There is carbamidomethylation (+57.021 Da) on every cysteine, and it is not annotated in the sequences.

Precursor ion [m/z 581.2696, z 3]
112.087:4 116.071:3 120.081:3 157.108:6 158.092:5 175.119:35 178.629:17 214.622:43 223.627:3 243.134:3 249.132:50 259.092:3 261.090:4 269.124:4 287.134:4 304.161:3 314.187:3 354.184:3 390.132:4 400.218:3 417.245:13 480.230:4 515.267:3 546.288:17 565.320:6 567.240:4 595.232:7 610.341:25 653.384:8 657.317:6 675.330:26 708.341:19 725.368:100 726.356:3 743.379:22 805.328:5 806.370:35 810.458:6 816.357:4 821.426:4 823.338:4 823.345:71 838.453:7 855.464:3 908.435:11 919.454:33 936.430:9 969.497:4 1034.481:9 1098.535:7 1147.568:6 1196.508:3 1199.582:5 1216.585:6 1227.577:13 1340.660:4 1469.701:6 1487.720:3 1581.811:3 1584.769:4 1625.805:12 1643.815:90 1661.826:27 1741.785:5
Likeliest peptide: RRDS[+79.9663]LDIMEELER - 45%
Neutral mass: 1740.787 Da
Interpreted peaks:
725.368 → b6-H3PO4
823.345 → b6
249.132 → b4-H3PO4^2
214.622 → b3^2
175.119 → y1
806.370 → y6
919.454 → y7
675.330 → y5
610.341 → b5-H3PO4
546.288 → y4
1227.577 → b10-H3PO4
417.245 → y3
908.435 → a7
936.430 → b7
1034.481 → y8
1098.535 → b9-H3PO4
838.453 → b7-H3PO4
595.232 → b4
1216.585 → y10-H3PO4
657.317 → y5-H2O
1469.701 → b12-H3PO4
157.108 → b2^2
1147.568 → y9
805.328 → b6-H2O
158.092 → y1-NH3
1741.785 → parent
969.497 → b8-H3PO4
287.134 → y2-NH3
1340.660 → b11-H3PO4
390.132 → MEE internal
567.240 → a4
112.087 → imm(R-NH3)
261.090 → ME internal
1487.720 → y12-H3PO4
304.161 → y2
259.092 → EE internal
1196.508 → b9
243.134 → EL internal
400.218 → y3-NH3

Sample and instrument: The study covers Spodoptera frugiperda and Trichoplusia ni. The protein sample was treated with trypsin for digestion. Processing: isotope clusters collapsed and converted to charge 1; other peaks left as measured.